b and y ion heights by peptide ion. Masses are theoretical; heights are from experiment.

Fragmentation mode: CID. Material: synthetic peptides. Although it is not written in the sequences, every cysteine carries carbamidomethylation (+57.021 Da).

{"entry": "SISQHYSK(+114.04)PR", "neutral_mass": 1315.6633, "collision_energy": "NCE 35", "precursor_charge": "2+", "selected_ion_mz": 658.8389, "peak_list": [[1142.559,20,"b9"],[1116.554,80,"y8"],[1045.506,200,"b8"],[1029.522,60,"y7"],[901.464,540,"y6"],[803.368,70,"b7"],[764.405,800,"y5"],[716.336,210,"b6"],[615.323,80,"y9++"],[601.342,750,"y4"],[558.781,1000,"y8++"],[553.273,280,"b5"],[515.265,50,"y7++"],[514.310,190,"y3"],[451.236,440,"y6++"],[416.214,10,"b4"],[288.155,20,"b3"],[272.172,270,"y2"],[201.123,50,"b2"]]}

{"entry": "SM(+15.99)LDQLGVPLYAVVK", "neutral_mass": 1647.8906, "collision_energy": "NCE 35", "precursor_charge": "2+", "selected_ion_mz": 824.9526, "peak_list": [[1502.792,30,"b14"],[1414.830,60,"y13"],[1403.724,40,"b13"],[1304.656,30,"b12"],[1301.746,70,"y12"],[1233.618,40,"b11"],[1186.719,80,"y11"],[1070.555,30,"b10"],[1058.661,220,"y10"],[945.577,870,"y9"],[888.555,150,"y8"],[860.418,390,"b8"],[789.487,1000,"y7"],[781.437,20,"y14++"],[761.350,90,"b7"],[707.919,30,"y13++"],[704.328,370,"b6"],[692.434,10,"y6"],[591.244,80,"b5"],[579.350,40,"y5"],[463.186,70,"b4"],[444.781,20,"y8++"],[416.287,40,"y4"],[348.159,20,"b3"],[345.250,20,"y3"],[246.181,20,"y2"],[235.075,10,"b2"]]}

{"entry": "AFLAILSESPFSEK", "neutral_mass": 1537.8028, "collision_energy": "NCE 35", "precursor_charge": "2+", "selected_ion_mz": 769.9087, "peak_list": [[1392.705,50,"b13"],[1320.705,20,"y12"],[1263.662,30,"b12"],[1207.620,70,"y11"],[1176.630,70,"b11"],[1136.583,150,"y10"],[1023.499,570,"y9"],[932.509,330,"b9"],[910.415,890,"y8"],[845.477,310,"b8"],[823.383,430,"y7"],[716.434,240,"b7"],[694.341,1000,"y6"],[660.856,60,"y12++"],[629.402,580,"b6"],[607.309,620,"y5"],[568.795,10,"y10++"],[516.318,400,"b5"],[510.256,20,"y4"],[403.234,190,"b4"],[363.187,90,"y3"],[332.197,100,"b3"],[276.155,30,"y2"]]}

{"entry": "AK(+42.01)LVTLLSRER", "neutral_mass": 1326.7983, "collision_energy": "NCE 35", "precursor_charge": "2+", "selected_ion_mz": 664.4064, "peak_list": [[1153.694,1000,"b10"],[1086.663,150,"y9"],[1024.651,190,"b9"],[973.579,210,"y8"],[874.510,330,"y7"],[868.550,20,"b8"],[781.518,80,"b7"],[773.463,180,"y6"],[668.434,20,"b6"],[628.888,270,"y10++"],[577.351,60,"b10++"],[555.350,80,"b5"],[547.295,400,"y4"],[543.835,230,"y9++"],[512.829,90,"b9++"],[487.293,260,"y8++"],[460.263,60,"y3"],[454.302,120,"b4"],[437.759,140,"y7++"],[434.779,30,"b8++"],[391.263,50,"b7++"],[387.235,70,"y6++"],[355.234,760,"b3"],[334.721,10,"b6++"],[330.693,10,"y5++"],[304.162,130,"y2"],[242.150,710,"b2"]]}

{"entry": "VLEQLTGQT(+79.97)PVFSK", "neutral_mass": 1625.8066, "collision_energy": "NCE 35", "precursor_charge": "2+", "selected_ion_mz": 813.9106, "peak_list": [[1480.708,100,"b13"],[1393.676,210,"b12"],[1285.619,30,"y11"],[1246.608,240,"b11"],[1157.560,240,"y10"],[1147.539,50,"b10"],[1050.487,70,"b9"],[1044.476,980,"y9"],[943.428,1000,"y8"],[886.407,50,"y7"],[869.473,350,"b8"],[764.376,360,"y13++"],[758.348,920,"y6"],[741.414,230,"b7"],[707.834,350,"y12++"],[684.393,400,"b6"],[643.313,110,"y11++"],[583.345,390,"b5"],[579.284,50,"y10++"],[577.334,940,"y5"],[522.742,90,"y9++"],[480.282,70,"y4"],[472.218,30,"y8++"],[470.261,250,"b4"],[381.213,490,"y3"],[342.202,70,"b3"],[234.145,70,"y2"]]}

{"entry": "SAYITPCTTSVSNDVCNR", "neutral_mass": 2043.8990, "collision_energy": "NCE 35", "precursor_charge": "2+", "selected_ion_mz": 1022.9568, "peak_list": [[1756.752,10,"b16"],[1723.774,10,"y15"],[1610.690,220,"y14"],[1596.721,60,"b15"],[1509.642,1000,"y13"],[1497.653,30,"b14"],[1412.589,30,"y12"],[1382.626,30,"b13"],[1268.583,40,"b12"],[1252.559,70,"y11"],[1181.551,100,"b11"],[1151.511,80,"y10"],[1082.482,30,"b10"],[1050.463,140,"y9"],[995.450,90,"b9"],[979.441,160,"y17++"],[963.431,100,"y8"],[943.922,250,"y16++"],[894.403,40,"b8"],[864.363,500,"y7"],[862.391,130,"y15++"],[805.849,340,"y14++"],[793.355,20,"b7"],[777.331,90,"y6"],[755.325,470,"y13++"],[706.798,10,"y12++"],[663.288,60,"y5"],[548.261,70,"y4"],[536.271,210,"b5"],[449.193,90,"y3"],[435.224,60,"b4"],[322.140,50,"b3"]]}

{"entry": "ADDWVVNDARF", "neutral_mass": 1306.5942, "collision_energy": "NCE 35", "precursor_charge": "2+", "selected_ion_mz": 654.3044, "peak_list": [[1142.522,50,"b10"],[1121.537,20,"y9"],[1006.510,70,"y8"],[986.421,70,"b9"],[915.384,90,"b8"],[820.431,420,"y7"],[800.357,60,"b7"],[721.363,960,"y6"],[686.314,300,"b6"],[622.294,650,"y5"],[618.786,30,"y10++"],[587.246,570,"b5"],[571.765,1000,"b10++"],[561.272,70,"y9++"],[508.251,150,"y4"],[503.759,30,"y8++"],[488.178,170,"b4"],[393.224,140,"y3"],[322.187,110,"y2"],[302.098,110,"b3"]]}

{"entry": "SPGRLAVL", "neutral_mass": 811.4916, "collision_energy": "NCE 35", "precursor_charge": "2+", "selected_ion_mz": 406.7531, "peak_list": [[681.404,630,"b7"],[628.414,150,"y6"],[582.336,370,"b6"],[511.299,50,"b5"],[398.215,260,"b4"],[363.237,250,"y7++"],[341.206,1000,"b7++"],[291.672,100,"b6++"],[231.170,190,"y2"],[185.092,50,"b2"],[132.102,130,"y1"]]}

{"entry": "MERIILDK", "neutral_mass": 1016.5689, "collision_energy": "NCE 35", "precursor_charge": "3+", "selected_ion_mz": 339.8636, "peak_list": [[643.360,20,"b5"],[530.276,50,"b4"],[488.308,30,"y4"],[443.771,1000,"y7++"],[436.239,50,"b7++"],[417.191,10,"b3"],[379.250,130,"y6++"],[378.725,10,"b6++"],[375.224,170,"y3"],[322.183,100,"b5++"],[265.641,30,"b4++"],[262.140,40,"y2"],[261.090,30,"b2"],[244.658,30,"y4++"],[209.099,20,"b3++"],[147.113,40,"y1"]]}

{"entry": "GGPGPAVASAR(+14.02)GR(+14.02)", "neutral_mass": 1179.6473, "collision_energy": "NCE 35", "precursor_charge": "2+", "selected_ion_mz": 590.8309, "peak_list": [[992.527,160,"b12"],[969.559,140,"y10"],[935.506,80,"b11"],[912.537,100,"y9"],[815.485,40,"y8"],[765.389,40,"b10"],[744.448,150,"y7"],[694.352,30,"b9"],[645.379,340,"y6"],[607.320,60,"b8"],[574.342,240,"y5"],[562.320,150,"y12++"],[536.283,240,"b7"],[533.809,1000,"y11++"],[496.767,280,"b12++"],[487.310,120,"y4"],[485.283,150,"y10++"],[468.257,50,"b11++"],[456.772,510,"y9++"],[437.214,130,"b6"],[416.273,40,"y3"],[408.246,30,"y8++"],[372.727,70,"y7++"],[366.177,30,"b5"],[323.193,170,"y6++"],[269.124,180,"b4"],[246.156,150,"y2"],[212.103,50,"b3"],[189.135,60,"y1"]]}